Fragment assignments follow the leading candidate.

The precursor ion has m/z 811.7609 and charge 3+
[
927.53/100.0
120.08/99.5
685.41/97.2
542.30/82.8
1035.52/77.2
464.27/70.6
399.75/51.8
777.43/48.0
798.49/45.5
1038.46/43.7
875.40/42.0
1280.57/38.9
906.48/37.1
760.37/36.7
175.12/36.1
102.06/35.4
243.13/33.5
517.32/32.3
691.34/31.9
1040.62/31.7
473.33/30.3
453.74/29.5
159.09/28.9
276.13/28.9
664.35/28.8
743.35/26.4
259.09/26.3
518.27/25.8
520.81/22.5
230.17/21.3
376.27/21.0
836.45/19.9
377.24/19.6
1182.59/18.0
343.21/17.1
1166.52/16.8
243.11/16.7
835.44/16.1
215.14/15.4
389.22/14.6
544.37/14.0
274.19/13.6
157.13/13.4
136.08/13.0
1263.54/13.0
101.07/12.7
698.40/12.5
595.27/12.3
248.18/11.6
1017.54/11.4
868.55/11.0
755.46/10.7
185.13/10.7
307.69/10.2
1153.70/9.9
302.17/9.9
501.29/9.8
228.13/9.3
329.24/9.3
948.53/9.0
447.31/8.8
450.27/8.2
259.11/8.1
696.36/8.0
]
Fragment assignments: 175.12: y1 +R, 274.19: y2 +V, 542.30: y5 +PGN, 760.37: y6 +W[+31.9898], 875.40: y7 +D, 1038.46: y8 +Y, 1166.52: y9 +Q, 1280.57: y10 +N, 329.24: b1 +[+229.1629]-V, 517.32: b3 +ST, 685.41: b5 +PA, 798.49: b6 +I, 927.53: b7 +E, 1040.62: b8 +L, 1153.70: b9 +L, 743.35: y6-NH3, 1263.54: y10-NH3, 157.13: internal AI-CO, 185.13: internal AI, 215.14: internal IE-CO, 228.13: internal LN, 243.11: internal NQ, 243.13: internal IE, 101.07: imm(Q), 102.06: imm(E), 136.08: imm(Y), 159.09: imm(W), 230.17: intact tag
Candidates:
  [+229.1629]-VSTPAIELLNQYDW[+31.9898]PGNVR | 90%
Modifications: a TMT 6/10/11-plex tag on the N-terminus and dioxidation on W14; Elemental formula: C106[13C]4H170N27[15N]O34; Monoisotopic mass: 2432.2539 Da; Mass error: +2.9 ppm; Matched intensity: 50%; Cleavages seen: 14 of 18; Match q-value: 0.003; Protein's organism: Oceanidesulfovibrio marinus; Precursor neutral mass: 2432.261 Da; Order taken from the database: S2-T3, P4-A5, P15-N17

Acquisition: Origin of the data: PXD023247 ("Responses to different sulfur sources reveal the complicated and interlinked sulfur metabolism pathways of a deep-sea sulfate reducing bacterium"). Derived from Oceanidesulfovibrio marinus. Sample conditions: run type: fraction series; strain: CS1; material: cells. Peptides were generated by digestion with trypsin. Instrument used: Q Exactive Plus. Fragmentation used: HCD.